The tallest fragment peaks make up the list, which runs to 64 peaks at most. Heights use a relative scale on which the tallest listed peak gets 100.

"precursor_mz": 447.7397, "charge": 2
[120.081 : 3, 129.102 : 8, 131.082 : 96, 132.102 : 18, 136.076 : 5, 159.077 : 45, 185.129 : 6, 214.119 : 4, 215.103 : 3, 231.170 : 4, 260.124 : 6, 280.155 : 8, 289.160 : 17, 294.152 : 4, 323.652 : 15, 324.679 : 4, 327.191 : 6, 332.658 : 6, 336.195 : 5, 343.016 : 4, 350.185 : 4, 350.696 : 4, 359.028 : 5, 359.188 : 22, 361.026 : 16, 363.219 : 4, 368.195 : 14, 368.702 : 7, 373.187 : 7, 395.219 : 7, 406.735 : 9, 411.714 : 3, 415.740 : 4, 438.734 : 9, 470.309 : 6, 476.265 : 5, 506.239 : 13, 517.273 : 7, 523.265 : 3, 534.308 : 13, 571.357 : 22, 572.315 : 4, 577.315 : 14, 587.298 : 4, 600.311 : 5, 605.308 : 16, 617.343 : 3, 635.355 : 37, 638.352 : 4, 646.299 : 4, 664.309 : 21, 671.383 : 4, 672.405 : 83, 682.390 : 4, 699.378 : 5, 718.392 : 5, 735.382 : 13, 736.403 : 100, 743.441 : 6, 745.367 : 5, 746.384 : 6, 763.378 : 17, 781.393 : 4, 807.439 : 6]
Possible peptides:
1. SATTRM[Oxidation]VL (prob. 99%)
Modified residues: oxidation on M6 | Elemental formula: C36H67N11O13S | Calculated monoisotopic mass: 893.4641 Da | Mass error: +0.9 ppm | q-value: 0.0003 | Measured neutral mass: 893.465 Da | Order not shown by the fragments: none
Identified fragments: a2 at 131.08, y1 at 132.10, b2 at 159.08, y2 at 231.17, b3 at 260.12, b6-18^2 at 323.65, b6^2 at 332.66, y6^2 at 368.70, b7-18^2 at 373.19, y7-18^2 at 395.22, prec-64^2 at 415.74, prec-18^2 at 438.73, y4-64 at 470.31, internal-TTRM[Oxidation] at 506.24, b5 at 517.27, y4 at 534.31, y5-64 at 571.36, b6-64 at 600.31, y5-18 at 617.34, y5 at 635.36, b6-18 at 646.30, b6 at 664.31, y6-64 at 672.41, b7-64 at 699.38, y6-18 at 718.39, a7 at 735.38, y6 at 736.40, y7-64 at 743.44, b7-18 at 745.37, b7 at 763.38, y7 at 807.44

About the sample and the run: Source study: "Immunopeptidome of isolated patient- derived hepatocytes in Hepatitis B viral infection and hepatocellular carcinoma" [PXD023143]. Origin (species): Homo sapiens. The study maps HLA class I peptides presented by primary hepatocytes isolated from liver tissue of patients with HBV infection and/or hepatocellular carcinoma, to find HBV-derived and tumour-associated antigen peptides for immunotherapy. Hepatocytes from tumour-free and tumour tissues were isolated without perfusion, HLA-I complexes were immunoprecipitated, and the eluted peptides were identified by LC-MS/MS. Experimental condition: extract: HLA-I bound peptides (immunoprecipitation). Protease: none. Fragmentation by HCD; spectra measured on Orbitrap Fusion Lumos.